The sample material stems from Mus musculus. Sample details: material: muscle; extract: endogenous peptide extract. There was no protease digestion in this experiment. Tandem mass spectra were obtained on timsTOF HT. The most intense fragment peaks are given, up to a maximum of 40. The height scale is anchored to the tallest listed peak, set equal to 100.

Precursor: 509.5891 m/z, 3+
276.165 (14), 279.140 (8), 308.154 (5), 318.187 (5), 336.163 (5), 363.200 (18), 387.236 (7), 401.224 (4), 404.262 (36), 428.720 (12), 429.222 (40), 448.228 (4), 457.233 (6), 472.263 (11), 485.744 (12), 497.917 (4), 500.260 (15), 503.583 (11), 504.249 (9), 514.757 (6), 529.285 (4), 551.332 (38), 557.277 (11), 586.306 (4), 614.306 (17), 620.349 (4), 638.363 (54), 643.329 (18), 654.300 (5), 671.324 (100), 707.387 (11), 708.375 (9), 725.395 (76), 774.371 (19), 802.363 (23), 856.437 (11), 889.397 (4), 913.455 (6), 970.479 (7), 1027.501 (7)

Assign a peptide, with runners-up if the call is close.
RGSQAGGGMSSFKTR - firm

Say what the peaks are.
| m/z | ion |
|---|---|
| 276.17 | y2 |
| 279.14 | b6(2+) |
| 336.16 | b8(2+) |
| 363.20 | y6(2+) |
| 387.24 | y3-NH3 |
| 401.22 | a4 |
| 404.26 | y3 |
| 428.72 | y7(2+) |
| 429.22 | b4 |
| 448.23 | y8-H2O(2+) |
| 457.23 | y8(2+) |
| 472.26 | a5 |
| 485.74 | y9(2+) |
| 500.26 | b5 |
| 503.58 | prec-H2O(3+) |
| 529.29 | a6 |
| 551.33 | y4 |
| 557.28 | b6 |
| 586.31 | a7 |
| 614.31 | b7 |
| 620.35 | y5-H2O |
| 638.36 | y5 |
| 643.33 | a8 |
| 654.30 | b8-NH3 |
| 671.32 | b8 |
| 707.39 | y6-H2O |
| 708.38 | y6-NH3 |
| 725.40 | y6 |
| 774.37 | a9 |
| 802.36 | b9 |
| 856.44 | y7 |
| 889.40 | b10 |
| 913.46 | y8 |
| 970.48 | y9 |
| 1027.50 | y10 |

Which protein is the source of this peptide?
Seminal vesicle secretory protein 5 (Svs5, P30933), residues 101 to 115.

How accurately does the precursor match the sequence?
The calculated m/z is 509.5879, so the error is +2.3 ppm.